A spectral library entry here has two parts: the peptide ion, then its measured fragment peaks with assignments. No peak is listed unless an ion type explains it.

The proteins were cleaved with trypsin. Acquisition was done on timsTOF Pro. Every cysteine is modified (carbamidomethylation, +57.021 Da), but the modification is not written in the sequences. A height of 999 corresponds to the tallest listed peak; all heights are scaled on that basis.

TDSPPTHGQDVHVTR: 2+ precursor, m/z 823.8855
375.227 296 y3+
383.149 114 b4-H2O+
480.208 99 b5-H2O+
524.762 192 y9++
599.268 83 b6+
611.354 404 y5+
623.811 106 y11++
624.313 133 y11++ isotope
663.330 94 y12-H2O++
672.343 999 y12++
707.339 143 y13-NH3++
708.320 85 a7+
708.375 83 y6-H2O+
715.852 836 y13++
716.354 932 y13++ isotope
736.316 356 b7+
814.891 212 p-H2O++
815.377 166 p-NH3++
911.470 130 y8+
921.393 178 b9+
1272.538 87 b12+
Confidence: 0.99

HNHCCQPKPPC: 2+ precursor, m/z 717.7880
252.103 197 b2+
276.098 155 y2+
371.153 141 b3-H2O+
373.148 999 y3+
412.135 51 internal-NHC
549.197 357 b4+
580.241 84 b9++
598.293 122 y5+
628.769 61 b10++
649.261 105 y10++
709.229 80 b5+
709.273 274 p-NH3++
726.370 62 y6+
820.271 47 b6-NH3+
837.279 225 b6+
1046.404 160 y8+
1047.412 166 y8+ isotope
1062.423 660 b8+
1183.493 67 y9+
Confidence: 0.99

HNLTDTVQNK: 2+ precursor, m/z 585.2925
224.111 589 a2+
261.155 418 y2+
372.188 493 y3-NH3+
576.780 391 p-NH3++
581.257 742 b5+
664.298 999 b6-H2O+
682.309 681 b6+
704.347 271 y6+
763.373 345 b7-H2O+
781.369 329 b7+
805.398 544 y7+
918.487 790 y8+
Confidence: 0.99